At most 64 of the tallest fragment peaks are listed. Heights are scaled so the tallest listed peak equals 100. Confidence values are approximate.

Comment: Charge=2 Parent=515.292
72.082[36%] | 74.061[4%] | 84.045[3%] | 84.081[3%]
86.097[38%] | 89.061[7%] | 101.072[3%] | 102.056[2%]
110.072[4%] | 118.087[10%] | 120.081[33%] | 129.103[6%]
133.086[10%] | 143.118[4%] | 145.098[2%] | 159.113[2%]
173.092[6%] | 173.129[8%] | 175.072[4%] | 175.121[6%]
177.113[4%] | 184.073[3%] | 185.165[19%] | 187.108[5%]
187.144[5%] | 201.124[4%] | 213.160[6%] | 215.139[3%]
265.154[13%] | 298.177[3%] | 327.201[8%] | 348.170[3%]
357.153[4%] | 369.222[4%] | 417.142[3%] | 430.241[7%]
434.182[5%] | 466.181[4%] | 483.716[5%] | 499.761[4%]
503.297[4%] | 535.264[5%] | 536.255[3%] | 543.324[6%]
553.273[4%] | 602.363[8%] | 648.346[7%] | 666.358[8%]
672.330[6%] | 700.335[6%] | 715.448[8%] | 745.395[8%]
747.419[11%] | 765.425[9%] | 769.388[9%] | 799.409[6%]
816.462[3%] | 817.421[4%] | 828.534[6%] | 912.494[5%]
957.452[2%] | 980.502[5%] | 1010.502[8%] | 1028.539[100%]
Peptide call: VLQTHSVFV [high, 95%]
Mods: none
Monoisotopic mass: 1028.5655 Da
Explained intensity: 40%
Backbone bonds with an ion: 4 of 8
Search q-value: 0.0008
Protein match: Ribosome maturation protein SBDS (SBDS, Q9Y3A5)
Position in protein: 50-58
Observed mass: 1028.569 Da
Stretches of unproven order: V1-L2, Q3-S6
Peaks accounted for: 72.082 imm V; 74.061 imm T; 84.045 imm Q-17; 86.097 imm L/I; 101.072 imm Q; 110.072 imm H; 118.087 y1; 120.081 imm F; 185.165 a2; 213.160 b2; 265.154 y2; 648.346 b6-18; 666.358 b6; 747.419 b7-18; 765.425 b7; 799.409 y7-18; 817.421 y7; 912.494 b8

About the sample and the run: The sample is from Homo sapiens. Sample conditions: extract: MHC class I immunoprecipitated peptides. The samples were not digested with a protease. The instrument was orbitrap.